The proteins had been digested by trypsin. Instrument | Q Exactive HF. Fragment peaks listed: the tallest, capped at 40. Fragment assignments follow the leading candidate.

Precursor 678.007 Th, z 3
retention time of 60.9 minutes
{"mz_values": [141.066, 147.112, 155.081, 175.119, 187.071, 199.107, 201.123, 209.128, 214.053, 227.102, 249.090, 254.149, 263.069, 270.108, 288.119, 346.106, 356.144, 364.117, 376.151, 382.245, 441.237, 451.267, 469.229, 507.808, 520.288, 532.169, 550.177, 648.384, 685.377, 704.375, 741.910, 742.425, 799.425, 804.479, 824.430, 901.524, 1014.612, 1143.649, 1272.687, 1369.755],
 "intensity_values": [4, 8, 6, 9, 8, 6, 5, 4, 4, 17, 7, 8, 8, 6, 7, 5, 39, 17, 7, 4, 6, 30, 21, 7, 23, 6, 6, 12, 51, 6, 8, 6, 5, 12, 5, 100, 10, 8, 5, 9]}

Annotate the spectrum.
155.081 int(PG)
175.119 y1
187.071 b2
199.107 int(PE-28)
227.102 int(PE)
249.090 int(TM(ox))
254.149 int(PGV)
263.069 int(M(ox)D)
270.108 b3-18
288.119 b3
346.106 int(DTM(ox)-18)
356.144 int(PEE)
364.117 int(DTM(ox))
376.151 int(M(ox)DL)
382.245 int(PGVK)
451.267 y8(2+)
469.229 int(LPEE)
507.808 y9(2+)
520.288 y4
532.169 b5-18
550.177 b5
648.384 y5
685.377 y12(2+)
741.910 y13(2+)
799.425 y14(2+)
804.479 y7
901.524 y8
1014.612 y9
1143.649 y10
1272.687 y11
1369.755 y12

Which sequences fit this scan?
ADTM(ox)DLPEELPGVKPFTR
ID confidence: very strong

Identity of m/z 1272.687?
m/z: 1272.687 | Ion: y11 | Description: the last 11 residues (EELPGVKPFTR), charge 1+

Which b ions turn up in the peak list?
b2, b3 and b5.

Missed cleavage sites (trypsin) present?
No, none.